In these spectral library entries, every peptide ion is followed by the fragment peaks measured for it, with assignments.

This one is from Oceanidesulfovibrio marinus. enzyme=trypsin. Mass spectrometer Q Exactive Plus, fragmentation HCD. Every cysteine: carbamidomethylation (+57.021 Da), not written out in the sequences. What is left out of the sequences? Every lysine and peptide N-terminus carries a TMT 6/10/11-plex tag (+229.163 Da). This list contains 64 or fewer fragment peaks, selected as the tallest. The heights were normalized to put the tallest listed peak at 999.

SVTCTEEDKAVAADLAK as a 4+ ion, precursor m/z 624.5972
102.055|89 = Imm-E
133.043|48 = Imm-C(cam)
136.075|144
143.081|42 = AA internal
143.118|34 = AV-CO internal
171.112|128 = AV internal
175.119|46
201.123|81 = VT internal
213.086|39 = TE-H2O internal
229.118|35 = DL internal
230.113|125
230.170|213 = cleaved tag
231.097|41 = TE internal
242.149|310 = AVA internal
258.090|81
258.108|100 = AAD internal
280.701|37 = y3++
330.172|38
330.269|45
335.191|130
344.196|97
357.157|51
376.275|730 = y1
377.217|202
389.701|39
399.713|64
405.212|45
416.269|77 = b2
422.757|33
423.258|673
445.217|132
447.312|999 = y2
454.222|41
467.253|72
473.291|66 = DK internal
489.359|158
497.590|59
503.593|93
504.790|123
517.317|107 = b3
527.271|35
544.328|48 = DKA internal
560.396|217 = y3
586.339|56
588.427|95
592.353|33
602.333|109 = EDK internal
673.372|60 = EDKA internal
675.423|173 = y4
677.348|122 = b4
746.459|113 = y5
748.458|69
754.886|166 = b9++
760.385|46 = b5-H2O
776.407|46
778.395|75 = b5
790.404|426 = b10++
817.497|136 = y6
839.938|146 = b11++
845.510|547
875.457|100 = b12++
907.436|56 = b6
910.975|36 = b13++
968.489|330 = b14++
Match probability: 99%

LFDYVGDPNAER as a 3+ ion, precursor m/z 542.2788
110.071|18
112.087|24 = Imm-R-NH3
120.081|410 = Imm-F
133.061|22
140.143|18
158.092|27 = y1-NH3
175.119|174 = y1
212.103|34
230.170|134 = cleaved tag
233.165|398
235.107|22
255.145|126
261.159|114
263.102|67
272.171|35
283.139|18 = PNA internal
287.211|23
293.650|74 = y5++
301.243|53
326.182|26
328.167|59
329.238|108
363.704|33
365.238|345
370.712|19
376.186|91
384.710|65
410.258|18
420.246|49
428.306|39
464.307|40
472.215|25 = y4-NH3
480.265|39
489.241|34 = y4
492.301|36
499.343|32
508.260|167
525.287|20
536.256|42
568.284|18 = y5-H2O
569.268|51 = y5-NH3
579.334|46
584.352|21
586.294|999 = y5
607.328|63
625.322|117
627.402|53
655.328|134
655.389|43
664.350|79
682.835|175
701.320|39 = y6
740.486|57
754.459|89
756.370|40
758.342|231 = y7
768.413|29 = b4
779.377|141
811.525|61
853.523|31
857.409|44 = y8
924.564|70
925.561|83
926.447|47
Match probability: 99%